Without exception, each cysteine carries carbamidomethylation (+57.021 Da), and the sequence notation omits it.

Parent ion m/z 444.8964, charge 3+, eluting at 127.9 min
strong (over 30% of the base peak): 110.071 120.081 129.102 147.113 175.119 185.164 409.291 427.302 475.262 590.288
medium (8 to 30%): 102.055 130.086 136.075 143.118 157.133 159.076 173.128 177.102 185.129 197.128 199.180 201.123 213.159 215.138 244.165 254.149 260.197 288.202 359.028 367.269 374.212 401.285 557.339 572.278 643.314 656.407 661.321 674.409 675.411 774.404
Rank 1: ASLEGTLADTQAR
Confidence in the match: 99%
Modifications: none
Elemental formula: C54H93N17O22
Calculated mass: 1331.6681 Da
Precursor mass error: -0.6 ppm
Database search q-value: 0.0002
Precursor neutral mass: 1331.667 Da
Labelled peaks:
* 102.055 = imm(E)
* 159.076 = b2
* 175.119 = y1
* 244.165 = a3
* 254.149 = b3-H2O
* 374.212 = y3
* 475.262 = y4
* 572.278 = y5-H2O
* 590.288 = y5
* 643.314 = y6-H2O
* 661.321 = y6
* 774.404 = y7

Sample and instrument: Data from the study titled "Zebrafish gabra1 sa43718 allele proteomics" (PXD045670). Taxonomy: Danio rerio. Sample conditions: material: whole brain homogenate. Proteins were digested with trypsin. Analysis was carried out on Q Exactive.